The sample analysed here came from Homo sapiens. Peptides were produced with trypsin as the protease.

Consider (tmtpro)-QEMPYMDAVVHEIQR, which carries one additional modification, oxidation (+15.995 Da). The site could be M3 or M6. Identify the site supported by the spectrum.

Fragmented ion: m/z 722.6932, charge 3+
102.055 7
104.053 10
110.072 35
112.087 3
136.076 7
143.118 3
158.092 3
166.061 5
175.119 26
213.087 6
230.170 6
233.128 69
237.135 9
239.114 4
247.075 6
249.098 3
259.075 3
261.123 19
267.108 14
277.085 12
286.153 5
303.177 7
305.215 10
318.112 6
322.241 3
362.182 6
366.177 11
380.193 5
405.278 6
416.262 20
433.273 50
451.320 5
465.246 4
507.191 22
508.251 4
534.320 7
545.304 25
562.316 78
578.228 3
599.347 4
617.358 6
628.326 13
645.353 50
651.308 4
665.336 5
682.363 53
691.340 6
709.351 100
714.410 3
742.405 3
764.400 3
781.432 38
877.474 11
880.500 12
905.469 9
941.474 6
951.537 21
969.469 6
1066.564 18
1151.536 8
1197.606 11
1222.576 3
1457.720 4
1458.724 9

The modification sits at M3, so the peptide is (tmtpro)-QEM(ox)PYMDAVVHEIQR. M3 accounts for b3 at 709.351, b5 at 969.469 and y10 at 1197.606, which M6 cannot do.

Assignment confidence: 0.99
Annotation:
m/z 709.351: b3
m/z 562.316: b2
m/z 233.128: internal-PY-CO
m/z 682.363: y5
m/z 433.273: b1
m/z 645.353: b3-CH4SO
m/z 781.432: y6
m/z 110.072: H immonium
m/z 175.119: y1
m/z 545.304: y4
m/z 507.191: internal-PYMD
m/z 951.537: y8
m/z 416.262: y3
m/z 261.123: internal-PY
m/z 1066.564: y9
m/z 267.108: internal-HE
m/z 880.500: y7
m/z 277.085: internal-EM(ox)
m/z 1197.606: y10
m/z 366.177: internal-VHE
m/z 305.215: cleaved tag
m/z 104.053: M immonium
m/z 237.135: internal-VH
m/z 905.469: b5-CH4SO
m/z 1151.536: b7-CH4SO
m/z 136.076: Y immonium
m/z 534.320: a2
m/z 102.055: E immonium
m/z 303.177: y2
m/z 318.112: internal-MDA
m/z 405.278: a1
m/z 941.474: a5
m/z 247.075: internal-MD
m/z 969.469: b5
m/z 691.340: b3-H2O
m/z 362.182: internal-HEI-H2O
m/z 380.193: internal-HEI
m/z 665.336: y5-NH3
m/z 286.153: y2-NH3
m/z 1457.720: y12
m/z 465.246: internal-VVHE
m/z 239.114: internal-HE-CO
m/z 508.251: internal-HEIQ
m/z 578.228: internal-PYMDA
m/z 259.075: internal-EM(ox)-H2O
m/z 742.405: b4-CH4SO
m/z 1222.576: b8-CH4SO
m/z 158.092: y1-NH3
m/z 764.400: y6-NH3
m/z 112.087: R-NH3 immonium
m/z 249.098: internal-HE-H2O